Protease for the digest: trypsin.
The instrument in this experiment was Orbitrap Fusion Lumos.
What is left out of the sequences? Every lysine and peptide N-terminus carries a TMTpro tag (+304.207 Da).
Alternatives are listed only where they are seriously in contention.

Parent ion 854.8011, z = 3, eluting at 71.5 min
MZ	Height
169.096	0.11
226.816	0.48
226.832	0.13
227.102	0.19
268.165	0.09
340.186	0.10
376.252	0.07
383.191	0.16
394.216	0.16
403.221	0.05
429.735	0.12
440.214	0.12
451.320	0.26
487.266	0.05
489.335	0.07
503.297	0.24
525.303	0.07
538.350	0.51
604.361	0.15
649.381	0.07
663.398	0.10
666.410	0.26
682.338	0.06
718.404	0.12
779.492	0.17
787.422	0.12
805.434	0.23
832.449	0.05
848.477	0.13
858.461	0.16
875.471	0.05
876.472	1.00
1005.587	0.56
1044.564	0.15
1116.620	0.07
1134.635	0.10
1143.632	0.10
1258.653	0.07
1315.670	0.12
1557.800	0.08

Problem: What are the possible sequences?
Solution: ALDNSAPAVDGIEPELQSK (99%)

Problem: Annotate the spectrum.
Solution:
169.096: internal AP
227.102: internal EP
268.165: internal PAV
340.186: internal IEP
376.252: b1
383.191: internal PAVD
440.214: internal PAVDG
451.320: y1
489.335: b2
503.297: y6^2
538.350: y2
604.361: b3
649.381: y3-NH3
666.410: y3
718.404: b4
779.492: y4
787.422: b5-H2O
805.434: b5
848.477: a6
858.461: b6-H2O
876.472: b6
1005.587: y6
1044.564: b8
1116.620: y7-H2O
1134.635: y7
1143.632: b9
1258.653: b10
1315.670: b11
1557.800: b13

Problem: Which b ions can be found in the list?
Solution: b1, b2, b3, b4, b5, b6, b8, b9, b10, b11 and b13.